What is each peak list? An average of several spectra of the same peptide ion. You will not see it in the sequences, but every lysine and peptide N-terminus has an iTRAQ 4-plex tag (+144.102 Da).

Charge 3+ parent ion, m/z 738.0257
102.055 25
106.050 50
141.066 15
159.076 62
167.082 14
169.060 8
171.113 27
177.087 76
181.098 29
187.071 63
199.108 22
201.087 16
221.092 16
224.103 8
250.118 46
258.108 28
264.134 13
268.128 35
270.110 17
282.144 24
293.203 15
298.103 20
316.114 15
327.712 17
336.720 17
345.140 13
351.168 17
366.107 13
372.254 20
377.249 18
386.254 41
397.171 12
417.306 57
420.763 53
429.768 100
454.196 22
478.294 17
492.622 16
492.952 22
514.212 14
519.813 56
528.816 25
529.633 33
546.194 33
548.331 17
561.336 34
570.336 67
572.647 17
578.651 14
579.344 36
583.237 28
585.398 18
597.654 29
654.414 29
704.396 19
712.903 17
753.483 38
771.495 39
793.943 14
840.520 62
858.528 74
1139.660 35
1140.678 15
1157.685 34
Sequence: KPASVSPTTPTS(+79.97)PTEGEAS, probability 75%; else KPASVSPTTPT(+79.97)SPTEGEAS, probability 10%; else KPASVSPTT(+79.97)PTSPTEGEAS, probability 5%
Too few site-determining ions to place the modification firmly.
Protein's organism: Mus musculus
Marked peaks, assuming the first: 102.055 immonium E; 106.050 y1; 159.076 y2-H2O; 169.060 internal EG-H2O; 171.113 internal PT-CO; 177.087 y2; 181.098 internal PT-H2O; 187.071 internal EG; 199.108 internal PT; 201.087 internal EA; 258.108 internal GEA; 293.203 b3^2; 298.103 internal EGE-H2O; 316.114 internal EGE; 327.712 b4-H2O^2; 336.720 b4^2; 345.140 y4-H2O; 366.107 internal PTS(+79.97); 377.249 b5-H2O^2; 386.254 b5^2; 417.306 b1; 420.763 b6-H2O^2; 429.768 b6^2; 478.294 b7^2; 514.212 internal PTEGE; 519.813 b8-H2O^2; 528.816 b8^2; 570.336 b9-H2O^2; 579.344 b9^2; 585.398 b3; 654.414 b4-H2O; 712.903 b12-H3PO4^2; 753.483 b5-H2O; 771.495 b5; 840.520 b6-H2O; 858.528 b6; 1139.660 b9-H2O; 1140.678 b9-H2O isotope; 1157.685 b9

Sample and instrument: The sample analysed here came from Mus musculus. The fragmentation method was HCD.